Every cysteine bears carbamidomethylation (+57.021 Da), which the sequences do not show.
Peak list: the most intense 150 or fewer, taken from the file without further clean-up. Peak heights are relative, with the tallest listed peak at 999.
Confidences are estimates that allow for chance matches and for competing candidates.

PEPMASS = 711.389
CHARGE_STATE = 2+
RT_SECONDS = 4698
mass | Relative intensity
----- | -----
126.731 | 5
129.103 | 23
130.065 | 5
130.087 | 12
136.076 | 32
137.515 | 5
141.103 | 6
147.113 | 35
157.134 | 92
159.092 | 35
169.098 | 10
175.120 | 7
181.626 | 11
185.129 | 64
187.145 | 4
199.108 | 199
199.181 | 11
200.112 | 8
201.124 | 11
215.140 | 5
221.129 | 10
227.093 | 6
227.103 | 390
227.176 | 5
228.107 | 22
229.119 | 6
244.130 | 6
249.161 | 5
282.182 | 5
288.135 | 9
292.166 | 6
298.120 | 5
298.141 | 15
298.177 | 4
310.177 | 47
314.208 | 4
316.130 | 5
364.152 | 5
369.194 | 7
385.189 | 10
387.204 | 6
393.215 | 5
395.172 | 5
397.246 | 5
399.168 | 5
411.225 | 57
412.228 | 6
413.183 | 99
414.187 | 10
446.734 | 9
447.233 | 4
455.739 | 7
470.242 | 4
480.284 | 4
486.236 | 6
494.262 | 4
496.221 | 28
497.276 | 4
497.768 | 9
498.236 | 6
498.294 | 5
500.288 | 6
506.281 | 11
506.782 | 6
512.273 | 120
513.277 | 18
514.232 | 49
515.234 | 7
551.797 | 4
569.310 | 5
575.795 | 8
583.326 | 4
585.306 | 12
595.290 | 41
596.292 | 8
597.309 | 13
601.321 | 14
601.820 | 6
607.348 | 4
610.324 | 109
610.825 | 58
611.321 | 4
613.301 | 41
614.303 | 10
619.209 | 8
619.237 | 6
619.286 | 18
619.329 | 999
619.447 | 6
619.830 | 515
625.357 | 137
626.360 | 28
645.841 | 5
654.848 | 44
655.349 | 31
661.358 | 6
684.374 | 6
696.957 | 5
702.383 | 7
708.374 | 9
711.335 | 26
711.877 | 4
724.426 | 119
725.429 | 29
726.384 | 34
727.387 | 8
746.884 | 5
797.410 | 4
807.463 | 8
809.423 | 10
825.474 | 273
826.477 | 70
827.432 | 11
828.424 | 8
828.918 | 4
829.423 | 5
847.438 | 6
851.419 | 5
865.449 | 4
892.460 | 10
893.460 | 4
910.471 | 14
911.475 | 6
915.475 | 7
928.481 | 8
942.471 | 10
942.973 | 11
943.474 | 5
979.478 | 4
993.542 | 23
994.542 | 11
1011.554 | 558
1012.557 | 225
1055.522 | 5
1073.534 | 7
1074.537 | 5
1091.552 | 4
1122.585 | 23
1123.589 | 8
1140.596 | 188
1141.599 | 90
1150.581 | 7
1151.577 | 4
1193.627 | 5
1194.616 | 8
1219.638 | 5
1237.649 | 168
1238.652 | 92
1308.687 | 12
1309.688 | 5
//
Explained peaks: 129.10 is y1-H2O; 130.09 is y1-NH3; 136.08 is imm(Y); 141.10 is internal-AP-CO; 147.11 is y1; 157.13 is a2; 159.09 is imm(W); 169.10 is internal-AP; 185.13 is b2; 187.15 is internal-IT-CO; 199.11 is internal-PE-CO; 200.11 is internal-PE-CO M+1; 201.12 is internal-TV; 215.14 is internal-IT; 227.10 is internal-PE; 228.11 is internal-PE M+1; 282.18 is b3; 288.14 is internal-WT; 292.17 is y2-H2O; 298.12 is internal-EW-H2O; 298.14 is internal-APE; 310.18 is y2; 314.21 is internal-TVI; 316.13 is internal-EW; 369.19 is internal-WTV-H2O; 387.20 is internal-WTV; 393.22 is b4-H2O; 395.17 is internal-PEW-H2O; 411.23 is b4; 412.23 is b4 M+1; 413.18 is internal-PEW; 414.19 is internal-PEW M+1; 494.26 is y4-H2O; 497.28 is y8-H2O²⁺; 497.77 is y8-NH3²⁺; 500.29 is internal-WTVI; 506.28 is y8²⁺; 506.78 is y8²⁺ M+1; 512.27 is y4; 513.28 is y4 M+1; 514.23 is internal-PEWT; 515.23 is internal-PEWT M+1; 569.31 is a5; 597.31 is b5; 607.35 is y5-H2O; 610.32 is y10-H2O²⁺; 610.83 is y10-H2O²⁺ M+1; 611.32 is y10-H2O²⁺ M+2; 613.30 is internal-PEWTV; 614.30 is internal-PEWTV M+1; 619.33 is y10²⁺; 619.83 is y10²⁺ M+1; 625.36 is y5; 626.36 is y5 M+1; 645.84 is y11-H2O²⁺; 654.85 is y11²⁺; 655.35 is y11²⁺ M+1; 702.38 is parent-H2O²⁺; 724.43 is y6; 725.43 is y6 M+1; 726.38 is internal-PEWTVI; 727.39 is internal-PEWTVI M+1; 807.46 is y7-H2O; 825.47 is y7; 826.48 is y7 M+1; 993.54 is b9-H2O; 994.54 is b9-H2O M+1; 1011.55 is b9; 1012.56 is b9 M+1; 1122.59 is y9-H2O; 1123.59 is y9-H2O M+1; 1140.60 is y9; 1141.60 is y9 M+1; 1219.64 is y10-H2O; 1237.65 is y10; 1238.65 is y10 M+1; 1308.69 is y11; 1309.69 is y11 M+1
Likeliest peptide: LAPEWTVITTYK (99%)
Mods: none | Molecular formula: C68H104N14O19 | Intensity explained: 91% | Bonds covered: 11 of 11 | Measured neutral mass: 1420.763 Da | Order not shown by the fragments: none

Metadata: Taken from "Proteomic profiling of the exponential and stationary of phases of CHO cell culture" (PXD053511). The origin of the sample is Cricetulus griseus. Experimental condition: strain: CHO-K1GS (non-antibody producing); material: cell pellet; medium: CD FortiCHO with 4 mM L-glutamine; treatment: cycloheximide before harvest; dose: 100 µg/ml for 5 min; time: 96 h (exponential phase). Cleaved with trypsin. MS/MS on Orbitrap Eclipse, fragmentation by HCD.